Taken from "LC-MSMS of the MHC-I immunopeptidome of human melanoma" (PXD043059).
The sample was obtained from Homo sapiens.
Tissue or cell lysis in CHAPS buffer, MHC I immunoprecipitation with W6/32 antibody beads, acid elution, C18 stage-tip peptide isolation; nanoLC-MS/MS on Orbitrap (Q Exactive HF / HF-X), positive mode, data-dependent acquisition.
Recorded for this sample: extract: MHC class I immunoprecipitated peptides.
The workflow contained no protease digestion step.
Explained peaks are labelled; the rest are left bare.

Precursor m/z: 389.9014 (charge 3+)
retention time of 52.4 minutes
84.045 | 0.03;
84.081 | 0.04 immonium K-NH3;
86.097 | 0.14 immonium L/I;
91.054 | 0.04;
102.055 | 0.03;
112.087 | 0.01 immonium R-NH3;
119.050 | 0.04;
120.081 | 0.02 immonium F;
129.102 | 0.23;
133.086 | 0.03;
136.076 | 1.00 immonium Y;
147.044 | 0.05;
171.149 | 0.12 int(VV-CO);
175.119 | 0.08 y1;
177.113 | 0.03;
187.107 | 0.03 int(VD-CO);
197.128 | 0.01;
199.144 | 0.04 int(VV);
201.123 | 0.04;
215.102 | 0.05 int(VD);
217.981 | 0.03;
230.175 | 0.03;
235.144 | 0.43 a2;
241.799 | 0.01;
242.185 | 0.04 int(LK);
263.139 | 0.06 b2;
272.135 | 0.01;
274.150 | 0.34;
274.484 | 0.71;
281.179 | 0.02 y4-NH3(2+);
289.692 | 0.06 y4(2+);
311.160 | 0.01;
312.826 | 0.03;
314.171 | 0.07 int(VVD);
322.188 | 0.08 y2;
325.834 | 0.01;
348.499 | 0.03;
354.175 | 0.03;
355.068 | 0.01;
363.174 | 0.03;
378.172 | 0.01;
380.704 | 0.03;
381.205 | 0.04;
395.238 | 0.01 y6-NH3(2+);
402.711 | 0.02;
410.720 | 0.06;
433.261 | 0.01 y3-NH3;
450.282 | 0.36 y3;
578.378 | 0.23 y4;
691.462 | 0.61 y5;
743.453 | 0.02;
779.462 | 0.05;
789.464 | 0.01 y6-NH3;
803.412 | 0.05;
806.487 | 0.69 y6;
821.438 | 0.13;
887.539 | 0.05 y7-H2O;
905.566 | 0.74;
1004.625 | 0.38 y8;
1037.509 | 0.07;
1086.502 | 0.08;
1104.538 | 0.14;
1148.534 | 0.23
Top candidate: YVVDLKKFR
Assignment confidence: very high, 99%
Formula: C56H90N14O13
Precursor error: +1.0 ppm
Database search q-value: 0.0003
Measured neutral mass: 1166.682 Da